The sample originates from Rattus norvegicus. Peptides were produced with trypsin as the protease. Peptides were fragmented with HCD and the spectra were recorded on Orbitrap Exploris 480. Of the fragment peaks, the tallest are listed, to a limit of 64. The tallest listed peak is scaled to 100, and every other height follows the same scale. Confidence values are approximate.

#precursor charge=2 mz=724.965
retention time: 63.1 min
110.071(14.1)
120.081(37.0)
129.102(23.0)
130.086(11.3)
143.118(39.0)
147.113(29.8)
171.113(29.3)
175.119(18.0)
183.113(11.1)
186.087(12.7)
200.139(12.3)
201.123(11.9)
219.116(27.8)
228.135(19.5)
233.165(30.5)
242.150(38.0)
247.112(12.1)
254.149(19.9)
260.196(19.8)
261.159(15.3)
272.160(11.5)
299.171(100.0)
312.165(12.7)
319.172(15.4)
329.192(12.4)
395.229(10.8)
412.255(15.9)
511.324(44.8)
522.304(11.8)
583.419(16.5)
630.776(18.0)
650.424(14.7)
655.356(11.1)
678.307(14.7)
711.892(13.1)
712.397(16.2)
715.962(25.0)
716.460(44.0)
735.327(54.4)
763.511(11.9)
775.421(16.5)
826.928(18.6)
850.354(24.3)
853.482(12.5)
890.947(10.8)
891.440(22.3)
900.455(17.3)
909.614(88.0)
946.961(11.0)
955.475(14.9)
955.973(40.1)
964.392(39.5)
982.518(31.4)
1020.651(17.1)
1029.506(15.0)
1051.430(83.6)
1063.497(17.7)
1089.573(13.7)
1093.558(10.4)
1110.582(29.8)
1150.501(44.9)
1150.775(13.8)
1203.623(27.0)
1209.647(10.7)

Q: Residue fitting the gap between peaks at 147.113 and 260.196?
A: Gap 113.083: leucine or isoleucine (L/I), residue mass 113.084.

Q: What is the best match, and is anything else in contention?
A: {"QGLLQPTKPIILK": 0.99}

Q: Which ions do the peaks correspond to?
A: 299.171: b3+, 909.614: y8+, 147.113: y1+, 715.962: prec-H2O++, 129.102: y1-H2O+, 260.196: y2+, 1020.651: y9-NH3+, 583.419: y5+, 412.255: b4+, 650.424: PTKPII internal, 186.087: b2+, 522.304: b5-H2O+, 130.086: y1-NH3+, 395.229: b4-NH3+
Likely also present: GIQVSNDGPC(+45.99)LGSR (2+), giving 171.113: b2+, 175.119: y1+, 319.172: y3+, 678.307: y6+, 735.327: y7+, 850.354: y8+, 964.392: y9+, 1051.430: y10+, 1150.501: y11+